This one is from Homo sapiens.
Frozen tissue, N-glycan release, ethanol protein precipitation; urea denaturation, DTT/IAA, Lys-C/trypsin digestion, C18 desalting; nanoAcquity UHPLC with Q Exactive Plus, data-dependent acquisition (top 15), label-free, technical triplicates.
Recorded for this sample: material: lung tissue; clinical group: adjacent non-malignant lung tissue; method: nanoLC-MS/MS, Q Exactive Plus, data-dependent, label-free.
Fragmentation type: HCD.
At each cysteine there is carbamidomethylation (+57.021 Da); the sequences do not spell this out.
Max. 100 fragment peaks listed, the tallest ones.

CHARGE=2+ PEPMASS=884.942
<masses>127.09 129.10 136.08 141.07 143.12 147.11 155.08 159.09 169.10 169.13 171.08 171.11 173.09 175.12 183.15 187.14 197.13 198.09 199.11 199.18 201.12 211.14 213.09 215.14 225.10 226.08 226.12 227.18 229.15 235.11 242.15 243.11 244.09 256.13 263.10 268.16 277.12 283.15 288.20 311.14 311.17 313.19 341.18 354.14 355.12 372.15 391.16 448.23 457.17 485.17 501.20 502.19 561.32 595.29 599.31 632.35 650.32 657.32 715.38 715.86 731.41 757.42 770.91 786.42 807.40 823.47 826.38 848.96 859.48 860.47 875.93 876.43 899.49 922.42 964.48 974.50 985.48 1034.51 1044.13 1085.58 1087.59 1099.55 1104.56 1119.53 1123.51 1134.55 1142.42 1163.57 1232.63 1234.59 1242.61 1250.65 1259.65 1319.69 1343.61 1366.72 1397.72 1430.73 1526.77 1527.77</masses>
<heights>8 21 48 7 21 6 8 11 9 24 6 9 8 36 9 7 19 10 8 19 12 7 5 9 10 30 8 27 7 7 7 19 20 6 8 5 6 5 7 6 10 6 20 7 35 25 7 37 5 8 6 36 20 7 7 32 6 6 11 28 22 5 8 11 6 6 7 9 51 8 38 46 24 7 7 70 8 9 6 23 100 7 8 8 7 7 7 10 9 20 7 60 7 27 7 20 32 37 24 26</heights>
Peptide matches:
- QNEFYLDQVALSWR [90%]
Modified residues: none | Source protein: Collagen alpha-2(VI) chain (COL6A2, P12110) | Residues: 82-95 | Protein's organism: Homo sapiens | Residues whose order the peaks leave open: Q1-N2, S12-W13
Fragment annotation: 136.08: imm Y, 143.12: internal VA-CO, 159.09: imm W, 171.11: internal VA, 175.12: y1, 201.12: internal LS, 225.10: b2-H2O, 226.08: b2-NH3, 243.11: b2, 244.09: internal NE, 277.12: internal EF, 283.15: internal FY-CO, 311.14: internal FY, 354.14: b3-H2O, 355.12: b3-NH3, 372.15: b3, 391.16: internal NEF, 448.23: y3, 501.20: b4-H2O, 502.19: b4-NH3, 561.32: y4, 632.35: y5, 731.41: y6, 859.48: y7, 875.93: precursor-H2O²⁺, 876.43: precursor-NH3²⁺, 974.50: y8, 1087.59: y9, 1232.63: y10-H2O, 1250.65: y10, 1397.72: y11, 1526.77: y12, 1527.77: y12 iso1